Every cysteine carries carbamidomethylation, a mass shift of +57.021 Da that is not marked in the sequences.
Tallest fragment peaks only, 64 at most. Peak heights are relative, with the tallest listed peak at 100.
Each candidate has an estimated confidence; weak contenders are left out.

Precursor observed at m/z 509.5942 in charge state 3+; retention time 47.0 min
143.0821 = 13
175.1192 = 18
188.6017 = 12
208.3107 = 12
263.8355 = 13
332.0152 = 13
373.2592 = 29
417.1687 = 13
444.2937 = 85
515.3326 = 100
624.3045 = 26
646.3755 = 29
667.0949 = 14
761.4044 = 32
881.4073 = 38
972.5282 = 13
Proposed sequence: FTDLFAADMAAVVR (99%)
Monoisotopic mass: 1525.7599 Da | Mass error: +0.6 ppm | Cleavages seen: 7 of 13 | Residues the ladder does not order: F1-F5
Peaks accounted for: 515.3326 (y5), 444.2937 (y4), 881.4073 (b8), 761.4044 (y7), 373.2592 (y3), 646.3755 (y6), 624.3045 (b5), 175.1192 (y1), 143.0821 (AA internal)

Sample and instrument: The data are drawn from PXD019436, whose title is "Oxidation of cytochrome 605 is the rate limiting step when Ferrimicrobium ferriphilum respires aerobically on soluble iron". The origin of the sample is Ferrimicrobium acidiphilum DSM 19497. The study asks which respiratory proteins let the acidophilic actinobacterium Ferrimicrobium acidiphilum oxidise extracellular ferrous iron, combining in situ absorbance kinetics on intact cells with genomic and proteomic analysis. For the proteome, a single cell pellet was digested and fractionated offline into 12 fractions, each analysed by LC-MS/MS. The peptides result from digestion with trypsin. These are HCD spectra acquired on Orbitrap Fusion.